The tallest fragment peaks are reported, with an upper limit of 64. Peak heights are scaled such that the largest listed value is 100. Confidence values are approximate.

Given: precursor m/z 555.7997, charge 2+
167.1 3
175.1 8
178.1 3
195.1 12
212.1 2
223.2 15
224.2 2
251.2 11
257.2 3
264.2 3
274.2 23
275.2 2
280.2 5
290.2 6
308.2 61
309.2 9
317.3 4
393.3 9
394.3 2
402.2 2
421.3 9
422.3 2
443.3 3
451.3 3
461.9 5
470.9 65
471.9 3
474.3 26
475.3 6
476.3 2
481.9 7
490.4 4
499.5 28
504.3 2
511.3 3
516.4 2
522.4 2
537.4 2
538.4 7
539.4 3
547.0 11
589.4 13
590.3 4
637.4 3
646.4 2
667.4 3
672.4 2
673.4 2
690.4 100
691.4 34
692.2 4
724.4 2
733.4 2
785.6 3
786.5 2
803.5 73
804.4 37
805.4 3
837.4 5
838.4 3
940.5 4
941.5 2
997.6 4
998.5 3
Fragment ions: y1+ 175.1, y2+ 274.2, y4+ 474.3, y5+ 589.4, y6+ 690.4, y7+ 803.5, y7++ 402.2, y8+ 940.5, y8++ 470.9, y9+ 997.6, y9++ 499.5, b3+ 308.2, b4+ 421.3, b5+ 522.4, b6+ 637.4, b8+ 837.4, y2-NH3+ 257.2, y6-H2O+ 672.4, y7-H2O+ 785.6, b3-H2O+ 290.2, b5-H2O+ 504.3, a3+ 280.2, a4+ 393.3, precursor-H2O++ 547.0, b4+ M+1 422.3, y4+ M+1 475.3, y5+ M+1 590.3, y6+ M+1 691.4, y7+ M+1 804.4, b8+ M+1 838.4, y8+ M+1 941.5, y9+ M+1 998.5
Candidate sequences:
1. LGHITDAEVR (99%)
Elemental formula: C47H79N15O16
Theoretical neutral mass: 1109.5829 Da
Mass error: +1.7 ppm
Bonds covered: 8 of 9
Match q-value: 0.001
Precursor neutral mass: 1109.585 Da
Residues whose order the peaks leave open: A7-E8

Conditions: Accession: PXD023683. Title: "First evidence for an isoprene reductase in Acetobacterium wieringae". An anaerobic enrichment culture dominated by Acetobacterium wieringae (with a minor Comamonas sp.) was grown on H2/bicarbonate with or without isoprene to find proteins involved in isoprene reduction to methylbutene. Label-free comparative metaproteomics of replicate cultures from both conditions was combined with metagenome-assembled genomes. Sample details: organism: enrichment culture (Acetobacterium wieringae and Comamonas sp.); material: cells; medium: H2/bicarbonate minimal medium; treatment: no isoprene; time: 10 days. Peptides were generated by digestion with trypsin. MS/MS on Orbitrap Fusion Lumos, fragmentation by HCD. Expect fragment mass errors of up to 0.5 m/z.